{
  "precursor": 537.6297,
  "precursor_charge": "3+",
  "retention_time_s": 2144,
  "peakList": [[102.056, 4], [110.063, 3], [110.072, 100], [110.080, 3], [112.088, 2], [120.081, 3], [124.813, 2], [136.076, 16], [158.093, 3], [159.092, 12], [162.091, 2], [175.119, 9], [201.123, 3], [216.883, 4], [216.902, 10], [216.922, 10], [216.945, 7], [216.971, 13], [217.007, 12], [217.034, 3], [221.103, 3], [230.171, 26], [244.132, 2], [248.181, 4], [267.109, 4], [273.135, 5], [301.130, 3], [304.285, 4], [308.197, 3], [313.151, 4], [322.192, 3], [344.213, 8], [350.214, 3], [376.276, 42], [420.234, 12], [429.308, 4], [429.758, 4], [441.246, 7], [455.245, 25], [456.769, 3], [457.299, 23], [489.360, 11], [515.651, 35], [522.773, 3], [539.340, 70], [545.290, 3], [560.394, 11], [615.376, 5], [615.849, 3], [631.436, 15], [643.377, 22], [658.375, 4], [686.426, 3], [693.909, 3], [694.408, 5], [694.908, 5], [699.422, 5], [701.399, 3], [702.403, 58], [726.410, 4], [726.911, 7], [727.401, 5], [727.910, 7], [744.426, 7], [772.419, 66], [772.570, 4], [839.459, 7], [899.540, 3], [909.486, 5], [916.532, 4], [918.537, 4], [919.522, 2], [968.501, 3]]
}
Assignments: 376.28 is y1 +K[TMT6plex], 539.34 is y2 +Y, 702.40 is y3 +Y, 839.46 is y4 +H, 420.23 is y4++, 968.50 is y5 +E, 344.21 is b1 +[TMT6plex]-N, 457.30 is b2 +L, 643.38 is b3 +W, 772.42 is b4 +E, 909.49 is b5 +H, 455.25 is b5++, 615.38 is a3, 744.43 is a4, 267.11 is int EH, 273.14 is int HY-CO, 301.13 is int HY, 102.06 is immonium E, 110.07 is immonium H, 136.08 is immonium Y, 159.09 is immonium W, 230.17 is whole tag
Candidate sequences:
  [TMT6plex]-NLWEHYYK[TMT6plex] 99%
Mods: a TMT 6/10/11-plex tag on the N-terminus and a TMT 6/10/11-plex tag on K8
Elemental formula: C72[13C]8H113N15[15N]2O18
Monoisotopic mass: 1609.8659 Da
Error: +0.9 ppm
Bond coverage: 7 of 7
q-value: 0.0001
Organism: Rattus norvegicus
Observed mass: 1609.867 Da

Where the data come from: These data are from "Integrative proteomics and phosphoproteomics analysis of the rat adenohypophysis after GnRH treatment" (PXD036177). The sample was sourced from Rattus norvegicus. Recorded for this sample: material: adenohypophysis; multiplexed conditions: negative control and GnRH (gonadorelin) treated. Proteolysis was carried out with trypsin. Fragmentation by HCD; spectra measured on Q Exactive HF.